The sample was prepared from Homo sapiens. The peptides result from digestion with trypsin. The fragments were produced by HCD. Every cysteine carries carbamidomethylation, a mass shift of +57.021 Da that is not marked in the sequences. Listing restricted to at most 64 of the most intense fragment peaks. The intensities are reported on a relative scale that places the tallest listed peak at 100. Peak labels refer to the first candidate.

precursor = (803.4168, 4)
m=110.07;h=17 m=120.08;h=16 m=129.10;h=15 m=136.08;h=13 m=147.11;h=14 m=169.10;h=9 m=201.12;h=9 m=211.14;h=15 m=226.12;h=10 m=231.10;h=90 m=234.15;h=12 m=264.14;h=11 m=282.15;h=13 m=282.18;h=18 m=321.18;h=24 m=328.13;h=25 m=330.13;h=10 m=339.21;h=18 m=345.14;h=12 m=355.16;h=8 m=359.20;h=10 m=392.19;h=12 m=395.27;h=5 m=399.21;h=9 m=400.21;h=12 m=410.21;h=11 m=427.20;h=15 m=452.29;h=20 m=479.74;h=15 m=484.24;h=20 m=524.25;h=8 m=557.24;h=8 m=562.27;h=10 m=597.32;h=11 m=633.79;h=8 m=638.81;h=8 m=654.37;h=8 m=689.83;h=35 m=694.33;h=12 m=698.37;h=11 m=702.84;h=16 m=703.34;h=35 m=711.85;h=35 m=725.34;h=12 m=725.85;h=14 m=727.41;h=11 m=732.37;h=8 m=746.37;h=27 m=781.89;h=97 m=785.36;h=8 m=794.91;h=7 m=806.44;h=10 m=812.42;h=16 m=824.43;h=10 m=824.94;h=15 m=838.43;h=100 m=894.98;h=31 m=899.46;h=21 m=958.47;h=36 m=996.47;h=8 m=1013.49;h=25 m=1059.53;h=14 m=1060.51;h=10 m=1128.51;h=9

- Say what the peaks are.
  * 147.11 = y1
* 234.15 = y2
* 321.18 = y3
* 484.24 = y4
* 597.32 = y5
* 698.37 = y6
* 812.42 = y7
* 899.46 = y8
* 1013.49 = y9
* 711.85 = y13^2
* 824.94 = y15^2
* 211.14 = b2
* 282.18 = b3
* 395.27 = b4
* 1128.51 = b10
* 689.83 = b12^2
* 746.37 = b13^2
* 781.89 = b14^2
* 838.43 = b15^2
* 894.98 = b16^2
* 129.10 = y1-H2O
* 996.47 = y9-NH3
* 562.27 = y10-H2O^2
* 702.84 = y13-H2O^2
* 703.34 = y13-NH3^2
* 169.10 = int. PA
* 231.10 = int. TE
* 264.14 = int. PPS-H2O
* 282.15 = int. PPS
* 410.21 = int. PPSQ
* 524.25 = int. PPSQN
* 557.24 = int. PAICD
* 110.07 = Imm-H
* 136.08 = Imm-Y

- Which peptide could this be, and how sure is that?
  IPAICDMPTELHIALLPPSQNSNTLYSSK
Estimated confidence: firm

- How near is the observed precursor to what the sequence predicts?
  Against the calculated m/z of 803.4098, the error is +8.7 ppm.

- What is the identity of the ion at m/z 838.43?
  The ion b15^2 gives the peak at m/z 838.43; it corresponds to the first 15 residues (IPAICDMPTELHIAL), charge 2+.

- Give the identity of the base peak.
  m/z 838.43: b15^2, the first 15 residues (IPAICDMPTELHIAL), charge 2+.

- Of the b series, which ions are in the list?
  b2, b3, b4, b10, b12, b13, b14, b15 and b16.